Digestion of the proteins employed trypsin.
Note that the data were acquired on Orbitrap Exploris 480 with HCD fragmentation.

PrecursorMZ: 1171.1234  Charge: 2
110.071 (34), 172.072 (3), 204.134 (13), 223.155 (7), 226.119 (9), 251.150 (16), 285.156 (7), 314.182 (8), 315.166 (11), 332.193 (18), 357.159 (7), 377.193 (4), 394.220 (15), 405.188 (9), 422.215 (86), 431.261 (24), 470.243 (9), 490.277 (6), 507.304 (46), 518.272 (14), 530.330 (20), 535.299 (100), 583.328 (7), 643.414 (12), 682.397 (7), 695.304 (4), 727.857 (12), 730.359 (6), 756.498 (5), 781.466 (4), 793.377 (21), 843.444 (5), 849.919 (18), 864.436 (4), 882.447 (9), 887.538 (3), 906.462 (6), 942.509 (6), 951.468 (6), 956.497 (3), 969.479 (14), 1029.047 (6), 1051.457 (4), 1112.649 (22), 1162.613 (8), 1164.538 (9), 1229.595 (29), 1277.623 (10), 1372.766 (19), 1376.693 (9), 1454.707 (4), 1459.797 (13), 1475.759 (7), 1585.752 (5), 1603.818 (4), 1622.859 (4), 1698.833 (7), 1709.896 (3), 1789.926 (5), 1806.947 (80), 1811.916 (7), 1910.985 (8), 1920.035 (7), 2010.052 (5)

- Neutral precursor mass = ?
  By the relation M = (m/z − 1.00728) × 2, M is 2340.232 Da.

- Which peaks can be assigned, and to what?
  204.134: y2+ +GK | 332.193: y3+ +Q | 431.261: y4+ +V | 530.330: y5+ +V | 643.414: y6+ +I | 756.498: y7+ +I | 887.538: y8+ +M | 1112.649: y10+ +PQ | 1372.766: y12+ +PY | 1459.797: y13+ +S | 1622.859: y14+ +Y | 1709.896: y15+ +S | 1806.947: y16+ +P | 1920.035: y17+ +L | 1029.047: y18++ +H | 172.072: b2+ +NG | 285.156: b3+ +L | 422.215: b4+ +H | 535.299: b5+ +L | 882.447: b8+ +PSY | 969.479: b9+ +S | 1229.595: b11+ +PY | 1454.707: b13+ +PQ | 727.857: b13++ | 1585.752: b14+ +M | 793.377: b14++ | 1698.833: b15+ +I | 849.919: b15++ | 1811.916: b16+ +I | 906.462: b16++ | 1910.985: b17+ +V | 2010.052: b18+ +V | 314.182: y3-H2O+ | 315.166: y3-NH3+ | 1789.926: y16-NH3+ | 405.188: b4-NH3+ | 518.272: b5-NH3+ | 864.436: b8-H2O+ | 951.468: b9-H2O+ | 394.220: a4+ | 507.304: a5+ | 1162.613: prec-NH3++ | 223.155: internal-LH-CO | 226.119: internal-PQ | 251.150: internal-LH | 357.159: internal-PQM | 470.243: internal-PQMI | 583.328: internal-PQMII | 682.397: internal-PQMIIV | 695.304: internal-PSYSPY | 730.359: internal-PYPQMI | 110.071: immonium H

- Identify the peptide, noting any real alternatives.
  1. NGLHLPSYSPYPQMIIVVQGK - near certain